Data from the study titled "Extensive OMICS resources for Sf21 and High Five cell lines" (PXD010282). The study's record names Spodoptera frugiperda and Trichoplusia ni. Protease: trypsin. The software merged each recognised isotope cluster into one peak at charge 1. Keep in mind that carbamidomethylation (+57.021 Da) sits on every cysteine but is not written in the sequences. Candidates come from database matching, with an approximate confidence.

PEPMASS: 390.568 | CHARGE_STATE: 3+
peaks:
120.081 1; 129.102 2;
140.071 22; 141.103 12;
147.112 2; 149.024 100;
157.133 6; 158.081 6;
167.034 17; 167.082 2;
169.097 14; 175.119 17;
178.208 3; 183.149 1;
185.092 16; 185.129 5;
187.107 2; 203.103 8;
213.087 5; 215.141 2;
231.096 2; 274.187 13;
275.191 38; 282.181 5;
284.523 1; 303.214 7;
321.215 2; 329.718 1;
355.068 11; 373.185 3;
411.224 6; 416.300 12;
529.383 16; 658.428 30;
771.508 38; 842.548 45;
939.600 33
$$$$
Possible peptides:
#1 ETPALEILKR, 0.99
Mods: none; Elemental formula: C52H92N14O16; Calculated monoisotopic mass: 1168.6816 Da; Matched intensity: 52%; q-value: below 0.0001; Order taken from the database: E1-T2
Ion assignments: {"y1": 175.119, "y2": 303.214, "y3": 416.300, "y4": 529.383, "y5": 658.428, "y5++": 329.718, "y6": 771.508, "y7": 842.548, "y8": 939.600, "b2": 231.096, "b2-H2O": 213.087, "a2": 203.103, "PA-CO internal": 141.103, "AL-CO internal": 157.133, "PA internal": 169.097, "AL internal": 185.129, "PAL internal": 282.181, "PALE internal": 411.224}